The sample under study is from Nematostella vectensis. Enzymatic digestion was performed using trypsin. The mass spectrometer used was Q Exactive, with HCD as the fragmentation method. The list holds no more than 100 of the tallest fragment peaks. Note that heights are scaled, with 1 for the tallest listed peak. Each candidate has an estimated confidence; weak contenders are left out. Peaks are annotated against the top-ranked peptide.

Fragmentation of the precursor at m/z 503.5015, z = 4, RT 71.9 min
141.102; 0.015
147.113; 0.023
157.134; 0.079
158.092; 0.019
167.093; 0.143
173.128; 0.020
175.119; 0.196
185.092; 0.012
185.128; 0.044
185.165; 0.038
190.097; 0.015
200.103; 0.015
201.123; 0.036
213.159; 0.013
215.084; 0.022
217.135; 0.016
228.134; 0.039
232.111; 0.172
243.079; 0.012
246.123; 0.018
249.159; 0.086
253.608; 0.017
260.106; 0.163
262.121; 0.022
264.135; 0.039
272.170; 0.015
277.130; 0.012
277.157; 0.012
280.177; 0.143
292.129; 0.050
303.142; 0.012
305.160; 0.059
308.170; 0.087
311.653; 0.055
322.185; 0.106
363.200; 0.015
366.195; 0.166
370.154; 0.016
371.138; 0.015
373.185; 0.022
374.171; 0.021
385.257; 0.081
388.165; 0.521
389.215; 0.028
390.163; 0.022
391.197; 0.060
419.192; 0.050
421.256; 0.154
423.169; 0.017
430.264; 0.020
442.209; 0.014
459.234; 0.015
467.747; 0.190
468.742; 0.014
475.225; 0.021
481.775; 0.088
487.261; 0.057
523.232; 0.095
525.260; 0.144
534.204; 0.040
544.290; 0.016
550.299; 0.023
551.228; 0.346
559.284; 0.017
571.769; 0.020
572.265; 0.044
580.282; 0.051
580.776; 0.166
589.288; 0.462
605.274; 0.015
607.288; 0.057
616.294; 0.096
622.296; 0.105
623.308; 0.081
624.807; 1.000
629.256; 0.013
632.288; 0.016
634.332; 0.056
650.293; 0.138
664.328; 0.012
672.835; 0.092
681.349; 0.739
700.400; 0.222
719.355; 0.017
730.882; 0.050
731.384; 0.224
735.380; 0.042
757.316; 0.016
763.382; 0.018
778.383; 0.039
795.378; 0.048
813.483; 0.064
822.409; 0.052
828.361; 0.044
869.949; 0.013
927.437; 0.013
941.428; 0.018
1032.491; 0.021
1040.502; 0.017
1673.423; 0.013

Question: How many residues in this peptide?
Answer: It has 16 residues.

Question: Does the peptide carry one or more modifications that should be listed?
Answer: Yes, as follows: carbamidomethylation on C1.

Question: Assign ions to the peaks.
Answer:
* 175.119 = y1
* 322.185 = y2
* 421.256 = y3
* 550.299 = y4
* 778.383 = y6
* 467.747 = y7++
* 525.260 = y8++
* 589.288 = y9++
* 624.807 = y10++
* 681.349 = y11++
* 730.882 = y12++
* 260.106 = b2
* 388.165 = b3
* 551.228 = b4
* 650.293 = b5
* 763.382 = b6
* 158.092 = y1-NH3
* 305.160 = y2-NH3
* 459.234 = y7-NH3++
* 1032.491 = y8-NH3
* 580.282 = y9-H2O++
* 580.776 = y9-NH3++
* 616.294 = y10-NH3++
* 672.835 = y11-NH3++
* 370.154 = b3-H2O
* 371.138 = b3-NH3
* 534.204 = b4-NH3
* 632.288 = b5-H2O
* 232.111 = a2
* 523.232 = a4
* 735.380 = a6
* 157.134 = int(LA-CO)
* 185.128 = int(LA)
* 185.165 = int(VL-CO)
* 200.103 = int(AQ)
* 213.159 = int(VL)
* 228.134 = int(VQ)
* 264.135 = int(QY-CO)
* 292.129 = int(QY)
* 391.197 = int(VQY)

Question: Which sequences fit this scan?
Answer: C[Carbamidomethyl]VQYVLAQDRNNEVFR (confident, 99%)

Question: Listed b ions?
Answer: b2, b3, b4, b5 and b6.